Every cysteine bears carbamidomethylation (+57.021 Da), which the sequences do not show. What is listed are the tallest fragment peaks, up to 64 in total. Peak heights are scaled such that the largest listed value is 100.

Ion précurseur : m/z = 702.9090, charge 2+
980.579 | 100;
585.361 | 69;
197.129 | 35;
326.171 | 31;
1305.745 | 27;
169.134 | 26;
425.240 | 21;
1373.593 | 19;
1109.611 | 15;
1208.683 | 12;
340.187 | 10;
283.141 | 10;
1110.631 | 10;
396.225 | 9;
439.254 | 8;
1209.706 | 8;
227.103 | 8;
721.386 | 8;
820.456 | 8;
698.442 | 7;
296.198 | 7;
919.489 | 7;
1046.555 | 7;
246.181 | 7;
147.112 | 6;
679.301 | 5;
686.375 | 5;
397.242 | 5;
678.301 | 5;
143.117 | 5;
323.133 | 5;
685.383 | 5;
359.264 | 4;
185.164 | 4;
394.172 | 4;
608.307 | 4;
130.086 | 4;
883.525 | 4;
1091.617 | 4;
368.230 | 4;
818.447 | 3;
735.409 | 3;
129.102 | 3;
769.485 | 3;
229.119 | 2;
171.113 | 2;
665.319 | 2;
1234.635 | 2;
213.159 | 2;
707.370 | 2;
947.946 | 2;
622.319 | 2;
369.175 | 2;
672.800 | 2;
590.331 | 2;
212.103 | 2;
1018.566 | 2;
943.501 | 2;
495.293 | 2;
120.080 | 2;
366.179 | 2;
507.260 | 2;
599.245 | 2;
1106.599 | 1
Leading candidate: VPVEPNAIPEIVK - 0.85; or VPVEPNAIPELVK - 0.10
PTMs: none
Theoretical neutral mass: 1403.8024 Da
Precursor error: +0.7 ppm
Intensity explained: 79%
Bonds covered: 11 of 12
Order not shown by the fragments: P9-E10
Identified fragments for the first candidate:
| m/z | ion |
|---|---|
| 129.102 | y1-H2O |
| 130.086 | y1-NH3 |
| 147.112 | y1 |
| 169.134 | a2 |
| 185.164 | int(IV-CO) |
| 197.129 | b2 |
| 212.103 | int(PN) |
| 213.159 | int(IV) |
| 227.103 | int(EP) |
| 229.119 | int(VE) |
| 246.181 | y2 |
| 283.141 | int(PNA) |
| 296.198 | b3 |
| 326.171 | int(PVE) |
| 340.187 | int(IPE) |
| 359.264 | y3 |
| 396.225 | int(PNAI) |
| 397.242 | a4 |
| 425.240 | b4 |
| 439.254 | int(PEIV) |
| 585.361 | y5 |
| 608.307 | int(PVEPNA) |
| 622.319 | int(PNAIPE) |
| 698.442 | y6 |
| 707.370 | b7 |
| 769.485 | y7 |
| 820.456 | b8 |
| 883.525 | y8 |
| 980.579 | y9 |
| 1046.555 | b10 |
| 1091.617 | y10-H2O |
| 1109.611 | y10 |
| 1208.683 | y11 |
| 1305.745 | y12 |

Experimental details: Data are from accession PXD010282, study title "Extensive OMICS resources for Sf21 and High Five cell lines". Species listed for the study: Spodoptera frugiperda and Trichoplusia ni. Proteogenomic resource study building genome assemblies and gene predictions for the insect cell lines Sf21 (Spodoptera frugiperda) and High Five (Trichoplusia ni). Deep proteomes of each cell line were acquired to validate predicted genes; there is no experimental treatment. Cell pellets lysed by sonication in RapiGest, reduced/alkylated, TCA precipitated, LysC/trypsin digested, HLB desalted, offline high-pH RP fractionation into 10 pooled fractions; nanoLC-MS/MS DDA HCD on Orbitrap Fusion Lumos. Conditions of this sample: strain: High Five; material: cells; extract: tryptic peptides, high pH reversed-phase prefractionated; method: MaxQuant Andromeda peak list, HCD FTMS. The sample was digested using trypsin. Peaks come from MaxQuant's processed lists, in which most multiply charged fragments are given as 1+.